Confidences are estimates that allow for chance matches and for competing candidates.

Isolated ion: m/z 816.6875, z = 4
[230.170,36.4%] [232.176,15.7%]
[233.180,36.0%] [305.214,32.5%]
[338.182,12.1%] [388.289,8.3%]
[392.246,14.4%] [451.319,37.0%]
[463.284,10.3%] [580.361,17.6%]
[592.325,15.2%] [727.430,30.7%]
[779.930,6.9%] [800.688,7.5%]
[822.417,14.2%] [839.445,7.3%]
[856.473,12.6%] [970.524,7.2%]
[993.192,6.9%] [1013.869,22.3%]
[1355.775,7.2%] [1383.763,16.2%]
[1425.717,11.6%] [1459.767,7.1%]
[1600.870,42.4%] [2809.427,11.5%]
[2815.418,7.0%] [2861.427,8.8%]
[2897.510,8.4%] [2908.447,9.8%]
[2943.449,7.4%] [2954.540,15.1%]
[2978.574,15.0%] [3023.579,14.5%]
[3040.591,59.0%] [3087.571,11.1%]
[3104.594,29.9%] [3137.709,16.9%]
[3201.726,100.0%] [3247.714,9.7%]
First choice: (+304.21)-SAETEK(+304.21)EMANM(+15.99)K(+304.21)EEFEK(+304.21), toss-up / (+304.21)-SAETEK(+304.21)EM(+15.99)ANMK(+304.21)EEFEK(+304.21), long shot
Positional isomers that this scan does not fully resolve.
Source protein: Myosin-1 (Myh1, Q5SX40); Protein positions: 849-865; Protein's organism: Mus musculus; Precursor neutral mass: 3262.721 Da
Assigned peaks (first sequence): y1 (451.319), whole tag (305.214), y3 (727.430), y2 (580.361), b7 (1383.763), b3 (592.325), b1 (392.246), b5 (822.417), y4 (856.473), b2 (463.284), parent-CH4SO 4+ (800.688), y4-NH3 (839.445)

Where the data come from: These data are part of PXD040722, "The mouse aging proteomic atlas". This one is from Mus musculus. Experimental condition: strain: C57BL/6J; genotype: wild type; mixed in run: ages 6, 15, 24 and 30 months. Proteins were digested with trypsin. The spectra were recorded on Orbitrap Fusion Lumos.